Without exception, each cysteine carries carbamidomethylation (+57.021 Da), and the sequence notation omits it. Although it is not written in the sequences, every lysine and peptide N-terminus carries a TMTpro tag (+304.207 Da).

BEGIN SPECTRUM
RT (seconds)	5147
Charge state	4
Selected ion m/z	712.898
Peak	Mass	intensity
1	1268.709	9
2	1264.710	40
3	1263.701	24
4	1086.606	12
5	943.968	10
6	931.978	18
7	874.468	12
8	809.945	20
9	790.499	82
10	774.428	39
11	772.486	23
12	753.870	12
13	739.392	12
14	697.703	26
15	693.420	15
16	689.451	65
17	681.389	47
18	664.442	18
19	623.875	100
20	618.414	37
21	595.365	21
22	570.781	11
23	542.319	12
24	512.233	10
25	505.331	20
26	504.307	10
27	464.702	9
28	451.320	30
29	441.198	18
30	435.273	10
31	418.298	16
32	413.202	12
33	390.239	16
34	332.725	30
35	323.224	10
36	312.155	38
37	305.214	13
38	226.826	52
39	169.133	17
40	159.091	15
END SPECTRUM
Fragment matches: y3 +GKR (664.442); y3^2 (332.725); y4^2 +N[Deamidated] (390.239); y8^2 (595.365); y9^2 +G (623.875); y10^2 +D (681.389); y11^2 +W (774.428); y12^2 +A (809.945); y13^2 +E (874.468); y14^2 +D (931.978); b1 +L (418.298); b2 +S (505.331); b3 +L (618.414); b4 +A (689.451); b5 +T (790.499); b5-H2O (772.486); internal PVD (312.155); internal TPVD (413.202); internal PVDE (441.198); internal PVDEA (512.233); imm(W) (159.091); tag ion (305.214)
Interpretation: LSLATPVDEAWDGPLSLN[Deamidated]GKR
Estimated probability: 98%
Calculated mass: 2847.5628 Da
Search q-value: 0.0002
Order taken from the database: P6-V7, P14-L17, G19-R21

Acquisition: The sample was digested using trypsin. Recorded on Orbitrap Fusion Lumos.